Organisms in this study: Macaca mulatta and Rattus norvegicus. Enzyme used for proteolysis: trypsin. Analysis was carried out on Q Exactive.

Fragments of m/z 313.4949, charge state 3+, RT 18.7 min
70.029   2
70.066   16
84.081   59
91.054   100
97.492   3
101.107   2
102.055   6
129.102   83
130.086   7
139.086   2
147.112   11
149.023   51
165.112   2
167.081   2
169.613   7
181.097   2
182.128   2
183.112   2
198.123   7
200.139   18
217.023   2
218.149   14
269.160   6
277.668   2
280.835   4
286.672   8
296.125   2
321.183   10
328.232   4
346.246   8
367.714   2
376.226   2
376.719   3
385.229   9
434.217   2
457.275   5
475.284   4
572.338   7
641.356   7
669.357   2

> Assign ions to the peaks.
y1 +K = 147.112 | y2 +A = 218.149 | y3 +K = 346.246 | y4 +E = 475.284 | y5 +P = 572.338 | y5++ = 286.672 | y7++ +KS(ph) = 434.217 | b2 +AK = 200.139 | y1-H2O = 129.102 | y1-NH3 = 130.086 | y3-H2O = 328.232 | y3-NH3++ = 165.112 | y4-H2O = 457.275 | y5-H2O++ = 277.668 | y6-H3PO4 = 641.356 | y6-H3PO4++ = 321.183 | y7-H3PO4++ = 385.229 | b2-H2O = 182.128 | b2-NH3 = 183.112 | b3-H3PO4 = 269.160 | p-H3PO4+++ = 280.835 | immonium P = 70.066 | immonium K-NH3 = 84.081 | immonium K = 101.107 | immonium E = 102.055

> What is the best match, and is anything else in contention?
AKS(ph)PEKAK, 99%

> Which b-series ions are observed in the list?
b2.

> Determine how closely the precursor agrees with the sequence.
Theoretical m/z = 313.4951, thus error = -0.6 ppm.

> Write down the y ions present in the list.
y1, y2, y3, y4, y5 and y7.